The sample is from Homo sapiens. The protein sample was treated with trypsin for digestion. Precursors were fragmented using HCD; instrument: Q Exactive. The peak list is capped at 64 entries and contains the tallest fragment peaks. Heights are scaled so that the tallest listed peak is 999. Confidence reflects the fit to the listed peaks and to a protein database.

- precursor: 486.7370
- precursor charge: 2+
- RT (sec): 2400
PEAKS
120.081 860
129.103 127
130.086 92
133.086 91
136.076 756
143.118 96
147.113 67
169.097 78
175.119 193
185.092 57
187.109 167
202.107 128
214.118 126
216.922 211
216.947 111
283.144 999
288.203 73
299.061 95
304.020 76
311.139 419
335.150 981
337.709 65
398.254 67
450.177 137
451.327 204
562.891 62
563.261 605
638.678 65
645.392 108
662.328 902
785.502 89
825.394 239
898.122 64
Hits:
* FYVIDC[+57.0215]R (very strong, 99%)
Matched intensity: 72%
Backbone bonds with an ion: 6 of 6
Protein's organism: Homo sapiens
Observed mass: 971.459 Da
Residues whose order the peaks leave open: none
Annotation: 175.119 y1 +R; 335.150 y2 +C[+57.0215]; 450.177 y3 +D; 563.261 y4 +I; 662.328 y5 +V; 825.394 y6 +Y; 311.139 b2 +FY; 283.144 a2; 120.081 imm. F; 136.076 imm. Y